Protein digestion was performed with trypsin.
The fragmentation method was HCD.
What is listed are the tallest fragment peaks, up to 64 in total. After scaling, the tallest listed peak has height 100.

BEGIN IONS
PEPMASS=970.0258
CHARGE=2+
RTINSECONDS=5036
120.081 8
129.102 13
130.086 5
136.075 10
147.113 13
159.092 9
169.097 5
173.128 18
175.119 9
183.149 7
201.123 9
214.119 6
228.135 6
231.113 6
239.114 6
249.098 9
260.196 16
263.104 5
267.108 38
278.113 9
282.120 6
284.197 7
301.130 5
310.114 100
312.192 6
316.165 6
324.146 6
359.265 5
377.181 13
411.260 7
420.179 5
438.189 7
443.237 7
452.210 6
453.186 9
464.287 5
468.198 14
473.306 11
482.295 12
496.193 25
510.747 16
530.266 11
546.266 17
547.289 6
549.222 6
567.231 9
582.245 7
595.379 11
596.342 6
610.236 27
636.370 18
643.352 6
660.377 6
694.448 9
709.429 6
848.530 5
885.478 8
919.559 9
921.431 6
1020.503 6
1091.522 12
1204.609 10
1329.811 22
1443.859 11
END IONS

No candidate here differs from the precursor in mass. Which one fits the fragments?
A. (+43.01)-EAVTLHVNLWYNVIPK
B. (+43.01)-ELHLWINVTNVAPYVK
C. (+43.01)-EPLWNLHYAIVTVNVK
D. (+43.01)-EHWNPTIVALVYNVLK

Chosen: D ((+43.01)-EHWNPTIVALVYNVLK).

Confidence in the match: 99%
Annotated peaks: b2 (310.114), b4 (610.236), b3 (496.193), y12 (1329.811), y5 (636.370), b9(2+) (546.266), y2 (260.196), b8(2+) (510.747), a3 (468.198), internal VYN (377.181), y1-H2O (129.102), y1 (147.113), internal PTIVA (482.295), b9 (1091.522), internal PTIVAL (595.379), y4 (473.306), y13 (1443.859), immonium Y (136.075), b10 (1204.609), immonium W (159.092), internal YN (278.113), y8 (919.559), internal HWN (438.189), a4 (582.245), internal IVA (284.197), internal PTIV (411.260), internal NV (214.119), a2 (282.120), internal HW (324.146), internal PTI (312.192), y3 (359.265), y1-NH3 (130.086), y7 (848.530), internal WN (301.130)